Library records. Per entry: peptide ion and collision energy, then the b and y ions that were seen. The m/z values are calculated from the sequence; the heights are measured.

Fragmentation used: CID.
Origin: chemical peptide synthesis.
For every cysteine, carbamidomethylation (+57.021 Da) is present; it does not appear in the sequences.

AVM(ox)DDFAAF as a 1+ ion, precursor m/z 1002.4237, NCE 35
> Mz:433.1751; h:3; ann:b4
> Mz:548.2021; h:4; ann:b5
> Mz:695.2705; h:15; ann:b6
> Mz:766.3076; h:43; ann:b7
> Mz:832.3182; h:3; ann:y7
> Mz:837.3447; h:100; ann:b8

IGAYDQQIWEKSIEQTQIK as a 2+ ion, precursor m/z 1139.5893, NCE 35
> Mz:388.2554; h:2; ann:y3
> Mz:489.3031; h:12; ann:y4
> Mz:520.2402; h:6; ann:b5
> Mz:537.8113; h:1; ann:y9++
> Mz:617.3617; h:17; ann:y5
> Mz:648.2988; h:7; ann:b6
> Mz:695.3723; h:2; ann:y11++
> Mz:710.3488; h:2; ann:b12++
> Mz:746.4043; h:25; ann:y6
> Mz:766.8908; h:1; ann:b13++
> Mz:776.3574; h:18; ann:b7
> Mz:815.9436; h:6; ann:y13++
> Mz:831.4121; h:2; ann:b14++
> Mz:859.4883; h:16; ann:y7
> Mz:879.9729; h:44; ann:y14++
> Mz:889.4414; h:28; ann:b8
> Mz:895.4414; h:5; ann:b15++
> Mz:937.4863; h:18; ann:y15++
> Mz:945.9653; h:8; ann:b16++
> Mz:946.5204; h:74; ann:y8
> Mz:1009.9945; h:14; ann:b17++
> Mz:1019.0180; h:14; ann:y16++
> Mz:1054.5366; h:17; ann:y17++
> Mz:1066.5366; h:18; ann:b18++
> Mz:1074.6154; h:67; ann:y9
> Mz:1075.5208; h:66; ann:b9
> Mz:1083.0472; h:21; ann:y18++
> Mz:1203.6580; h:44; ann:y10
> Mz:1204.5634; h:47; ann:b10
> Mz:1332.6583; h:14; ann:b11
> Mz:1389.7373; h:100; ann:y11
> Mz:1419.6903; h:11; ann:b12
> Mz:1502.8213; h:35; ann:y12
> Mz:1532.7744; h:16; ann:b13
> Mz:1630.8799; h:13; ann:y13
> Mz:1661.8170; h:26; ann:b14
> Mz:1758.9385; h:7; ann:y14
> Mz:1789.8755; h:10; ann:b15
> Mz:1873.9655; h:5; ann:y15
> Mz:1890.9232; h:6; ann:b16

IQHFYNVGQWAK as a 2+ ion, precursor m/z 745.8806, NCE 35
> Mz:242.1499; h:1; ann:b2
> Mz:344.6925; h:2; ann:y6++
> Mz:379.2088; h:8; ann:b3
> Mz:404.2292; h:3; ann:y3
> Mz:526.2772; h:5; ann:b4
> Mz:532.2878; h:1; ann:y4
> Mz:589.3093; h:9; ann:y5
> Mz:625.3093; h:100; ann:y10++
> Mz:672.8278; h:2; ann:b11++
> Mz:688.3777; h:4; ann:y6
> Mz:689.3406; h:7; ann:b5
> Mz:802.4206; h:9; ann:y7
> Mz:803.3835; h:6; ann:b6
> Mz:902.4519; h:6; ann:b7
> Mz:959.4734; h:1; ann:b8
> Mz:965.4839; h:26; ann:y8
> Mz:1087.5320; h:4; ann:b9
> Mz:1112.5524; h:21; ann:y9
> Mz:1249.6113; h:15; ann:y10
> Mz:1273.6113; h:2; ann:b10
> Mz:1344.6484; h:2; ann:b11

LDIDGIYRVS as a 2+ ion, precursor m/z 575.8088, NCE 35
> Mz:205.1183; h:8; ann:y2
> Mz:229.1183; h:14; ann:b2
> Mz:342.2024; h:6; ann:b3
> Mz:361.2194; h:20; ann:y3
> Mz:457.2293; h:23; ann:b4
> Mz:461.7533; h:13; ann:y8++
> Mz:473.7533; h:39; ann:b8++
> Mz:514.2507; h:20; ann:b5
> Mz:519.2667; h:2; ann:y9++
> Mz:523.2875; h:43; ann:b9++
> Mz:524.2827; h:100; ann:y4
> Mz:627.3348; h:29; ann:b6
> Mz:637.3668; h:11; ann:y5
> Mz:694.3882; h:39; ann:y6
> Mz:790.3981; h:9; ann:b7
> Mz:809.4152; h:41; ann:y7
> Mz:922.4993; h:21; ann:y8
> Mz:946.4993; h:27; ann:b8
> Mz:1037.5262; h:3; ann:y9
> Mz:1045.5676; h:3; ann:b9

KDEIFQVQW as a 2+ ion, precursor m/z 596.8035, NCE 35
> Mz:205.0972; h:27; ann:y1
> Mz:244.1292; h:2; ann:b2
> Mz:317.1658; h:3; ann:b5++
> Mz:333.1557; h:30; ann:y2
> Mz:373.1718; h:2; ann:b3
> Mz:381.1951; h:1; ann:b6++
> Mz:430.7292; h:8; ann:b7++
> Mz:432.2242; h:20; ann:y3
> Mz:486.2558; h:40; ann:b4
> Mz:494.7585; h:13; ann:b8++
> Mz:560.2827; h:28; ann:y4
> Mz:633.3243; h:34; ann:b5
> Mz:707.3511; h:34; ann:y5
> Mz:761.3828; h:38; ann:b6
> Mz:820.4352; h:3; ann:y6
> Mz:860.4512; h:70; ann:b7
> Mz:988.5098; h:100; ann:b8

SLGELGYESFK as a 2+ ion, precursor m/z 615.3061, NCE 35
> Mz:201.1234; h:9; ann:b2
> Mz:258.1448; h:5; ann:b3
> Mz:294.1812; h:4; ann:y2
> Mz:381.2133; h:15; ann:y3
> Mz:387.1874; h:24; ann:b4
> Mz:422.2160; h:2; ann:y7++
> Mz:500.2715; h:26; ann:b5
> Mz:510.2558; h:40; ann:y4
> Mz:515.2480; h:10; ann:y9++
> Mz:557.2930; h:7; ann:b6
> Mz:571.7900; h:5; ann:y10++
> Mz:673.3192; h:17; ann:y5
> Mz:720.3563; h:37; ann:b7
> Mz:730.3406; h:100; ann:y6
> Mz:843.4247; h:57; ann:y7
> Mz:849.3989; h:9; ann:b8
> Mz:936.4309; h:6; ann:b9
> Mz:972.4673; h:9; ann:y8
> Mz:1029.4888; h:86; ann:y9
> Mz:1083.4993; h:4; ann:b10

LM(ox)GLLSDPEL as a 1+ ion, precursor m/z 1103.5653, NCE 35
> Mz:318.1482; h:3; ann:b3
> Mz:358.1973; h:11; ann:y3
> Mz:431.2323; h:11; ann:b4
> Mz:473.2242; h:2; ann:y4
> Mz:544.3163; h:19; ann:b5
> Mz:560.2562; h:3; ann:y5
> Mz:631.3484; h:6; ann:b6
> Mz:673.3403; h:8; ann:y6
> Mz:746.3753; h:100; ann:b7
> Mz:786.4244; h:2; ann:y7
> Mz:843.4458; h:11; ann:y8
> Mz:972.4706; h:25; ann:b9
> Mz:990.4812; h:2; ann:y9

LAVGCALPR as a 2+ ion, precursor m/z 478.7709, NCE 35
> Mz:175.1190; h:5; ann:y1
> Mz:185.1284; h:23; ann:b2
> Mz:228.6501; h:3; ann:y4++
> Mz:272.1717; h:44; ann:y2
> Mz:284.1969; h:14; ann:b3
> Mz:308.6654; h:7; ann:y5++
> Mz:337.1761; h:2; ann:y6++
> Mz:341.2183; h:7; ann:b4
> Mz:385.2558; h:17; ann:y3
> Mz:386.7104; h:100; ann:y7++
> Mz:422.2289; h:19; ann:y8++
> Mz:456.2929; h:23; ann:y4
> Mz:501.2490; h:9; ann:b5
> Mz:572.2861; h:13; ann:b6
> Mz:616.3235; h:14; ann:y5
> Mz:673.3450; h:57; ann:y6
> Mz:685.3702; h:31; ann:b7
> Mz:772.4134; h:54; ann:y7
> Mz:782.4229; h:2; ann:b8
> Mz:843.4506; h:4; ann:y8